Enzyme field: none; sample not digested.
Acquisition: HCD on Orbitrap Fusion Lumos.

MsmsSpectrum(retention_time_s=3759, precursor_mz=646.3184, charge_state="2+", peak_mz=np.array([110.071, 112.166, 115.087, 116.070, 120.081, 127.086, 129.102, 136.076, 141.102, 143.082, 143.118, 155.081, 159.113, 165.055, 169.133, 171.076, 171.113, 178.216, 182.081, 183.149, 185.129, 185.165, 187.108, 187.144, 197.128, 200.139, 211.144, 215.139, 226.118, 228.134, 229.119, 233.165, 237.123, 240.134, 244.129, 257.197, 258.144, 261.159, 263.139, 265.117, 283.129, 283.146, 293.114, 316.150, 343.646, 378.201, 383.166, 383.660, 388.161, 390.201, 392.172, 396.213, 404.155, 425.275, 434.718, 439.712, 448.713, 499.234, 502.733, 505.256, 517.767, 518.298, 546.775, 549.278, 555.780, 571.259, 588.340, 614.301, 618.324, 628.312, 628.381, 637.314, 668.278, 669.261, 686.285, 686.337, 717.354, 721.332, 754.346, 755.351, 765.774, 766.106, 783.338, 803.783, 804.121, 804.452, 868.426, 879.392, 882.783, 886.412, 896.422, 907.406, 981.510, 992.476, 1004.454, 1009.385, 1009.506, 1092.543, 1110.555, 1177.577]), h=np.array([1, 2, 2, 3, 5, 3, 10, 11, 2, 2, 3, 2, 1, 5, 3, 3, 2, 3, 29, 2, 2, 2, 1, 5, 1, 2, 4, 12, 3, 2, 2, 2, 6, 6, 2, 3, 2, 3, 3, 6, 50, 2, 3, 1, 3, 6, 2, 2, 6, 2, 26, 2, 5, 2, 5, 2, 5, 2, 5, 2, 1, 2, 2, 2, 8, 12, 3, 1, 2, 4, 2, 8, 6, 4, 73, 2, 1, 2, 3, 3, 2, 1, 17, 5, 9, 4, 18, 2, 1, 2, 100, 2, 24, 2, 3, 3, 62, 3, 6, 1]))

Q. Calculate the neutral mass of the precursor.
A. Evaluating 2 × (m/z − 1.00728) gives 1290.622 Da.

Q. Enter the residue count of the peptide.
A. It contains 11 residues.

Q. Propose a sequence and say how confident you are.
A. RQNGDDPLLTY, 99%

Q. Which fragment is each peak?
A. b(8)+ 896.422, b(6)+ 686.285, b(9)+ 1009.506, y(2)+ 283.129, y(1)+ 182.081, b(7)++ 392.172, a(9)+ 981.510, a(8)+ 868.426, b(7)+ 783.338, int(LT) 215.139, b(5)+ 571.259, imm(Y) 136.076, p-H2O++ 637.314, b(10)++ 555.780, b(10)+ 1110.555, y(2)-H2O+ 265.117, y(3)-H2O+ 378.201, b(6)-H2O+ 668.278, int(LT-CO) 187.144, b(8)++ 448.713, int(PL) 211.144, b(6)-NH3+ 669.261, b(6)++ 343.646, y(5)-H2O+ 588.340, b(10)-H2O+ 1092.543, b(9)++ 505.256, int(PL-CO) 183.149, b(7)-H2O++ 383.166, int(PLLT) 425.275, y(3)+ 396.213, b(7)-NH3++ 383.660, b(9)-NH3+ 992.476, b(10)-H2O++ 546.775, b(8)-NH3+ 879.392, b(8)-H2O++ 439.712, int(LT-H2O) 197.128

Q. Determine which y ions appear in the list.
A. y1, y2 and y3.

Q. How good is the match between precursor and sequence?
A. m/z calculated: 646.3175. Resulting error: +1.4 ppm.

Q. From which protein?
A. Prelamin-A/C (LMNA, P02545), residues 471 to 481.

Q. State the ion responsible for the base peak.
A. The peak at m/z 896.422 is the ion b(8)+, which here means the first 8 residues (RQNGDDPL), charge 1+.